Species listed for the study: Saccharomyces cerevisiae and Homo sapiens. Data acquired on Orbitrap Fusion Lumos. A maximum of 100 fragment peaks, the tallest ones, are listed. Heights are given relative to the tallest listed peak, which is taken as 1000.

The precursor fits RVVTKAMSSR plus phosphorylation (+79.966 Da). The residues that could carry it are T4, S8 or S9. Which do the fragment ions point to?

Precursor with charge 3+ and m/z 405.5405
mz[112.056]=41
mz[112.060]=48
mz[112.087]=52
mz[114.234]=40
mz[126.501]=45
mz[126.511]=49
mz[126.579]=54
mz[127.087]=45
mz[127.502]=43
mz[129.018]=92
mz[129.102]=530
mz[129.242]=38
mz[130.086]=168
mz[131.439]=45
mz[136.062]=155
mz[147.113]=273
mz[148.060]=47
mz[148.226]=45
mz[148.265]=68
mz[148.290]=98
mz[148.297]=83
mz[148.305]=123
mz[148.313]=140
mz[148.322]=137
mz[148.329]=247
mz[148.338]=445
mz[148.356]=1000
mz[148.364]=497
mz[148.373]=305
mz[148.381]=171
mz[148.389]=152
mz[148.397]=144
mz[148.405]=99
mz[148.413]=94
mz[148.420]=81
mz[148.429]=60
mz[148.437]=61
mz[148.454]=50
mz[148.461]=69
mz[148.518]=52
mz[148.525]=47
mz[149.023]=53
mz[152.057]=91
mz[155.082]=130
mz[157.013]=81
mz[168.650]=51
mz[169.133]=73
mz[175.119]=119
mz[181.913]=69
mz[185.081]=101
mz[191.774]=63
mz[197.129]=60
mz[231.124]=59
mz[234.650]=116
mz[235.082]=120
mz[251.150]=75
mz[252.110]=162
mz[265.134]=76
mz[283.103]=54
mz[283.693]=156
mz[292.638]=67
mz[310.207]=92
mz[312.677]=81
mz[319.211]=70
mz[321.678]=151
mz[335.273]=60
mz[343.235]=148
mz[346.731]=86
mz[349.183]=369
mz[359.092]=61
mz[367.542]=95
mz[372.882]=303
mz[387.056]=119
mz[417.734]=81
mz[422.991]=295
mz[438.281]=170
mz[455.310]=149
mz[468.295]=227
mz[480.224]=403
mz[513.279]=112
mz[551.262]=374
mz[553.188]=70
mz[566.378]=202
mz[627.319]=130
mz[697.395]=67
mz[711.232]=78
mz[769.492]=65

Agreement with y3 at 349.183 and y5 at 551.262 is found for T4 but not for S8. The ion evidence from y3 at 349.183 and y5 at 551.262 matches a modified T4 and not a modification on S9. The site is T4, and the peptide is written RVVT(+79.97)KAMSSR.

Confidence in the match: firm
Assigned peaks:
175.12: y1
349.18: y3
480.22: y4
551.26: y5
438.28: b4-H3PO4
566.38: b5-H3PO4
283.69: b5-H3PO4²⁺
319.21: b6-H3PO4²⁺
372.88: parent-H3PO4³⁺
112.09: imm(R-NH3)